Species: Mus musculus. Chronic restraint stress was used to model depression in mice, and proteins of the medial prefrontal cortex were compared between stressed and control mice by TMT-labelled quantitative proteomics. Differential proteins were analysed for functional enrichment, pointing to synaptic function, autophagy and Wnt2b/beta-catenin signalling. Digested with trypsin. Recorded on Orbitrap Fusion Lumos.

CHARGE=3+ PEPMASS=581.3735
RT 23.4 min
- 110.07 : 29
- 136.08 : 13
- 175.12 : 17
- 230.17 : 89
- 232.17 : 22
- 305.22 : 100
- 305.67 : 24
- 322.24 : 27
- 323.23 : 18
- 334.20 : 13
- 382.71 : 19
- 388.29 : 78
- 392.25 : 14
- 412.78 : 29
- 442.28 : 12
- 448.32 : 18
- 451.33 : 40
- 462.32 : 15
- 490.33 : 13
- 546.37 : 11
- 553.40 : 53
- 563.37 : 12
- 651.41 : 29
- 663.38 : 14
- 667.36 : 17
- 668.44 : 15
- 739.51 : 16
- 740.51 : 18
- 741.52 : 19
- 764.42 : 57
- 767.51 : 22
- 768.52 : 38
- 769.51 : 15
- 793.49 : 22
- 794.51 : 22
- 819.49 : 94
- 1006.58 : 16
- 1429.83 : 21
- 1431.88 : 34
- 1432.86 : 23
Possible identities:
* (tmtpro)-SK(tmtpro)VPAAEK(tmtpro) [0.99]
Modified residues: a TMTpro tag on the N-terminus, a TMTpro tag on K2 and a TMTpro tag on K8
Formula: C60[13C]21H139N13[15N]6O21
Explained intensity: 29%
Stretches of unproven order: P4-A5, A6-E7
Peak assignments: 305.22 -> intact tag, 392.25 -> b1, 412.78 -> b2^2+, 451.33 -> y1, 462.32 -> b3^2+, 546.37 -> b5^2+, 651.41 -> y3, 819.49 -> y5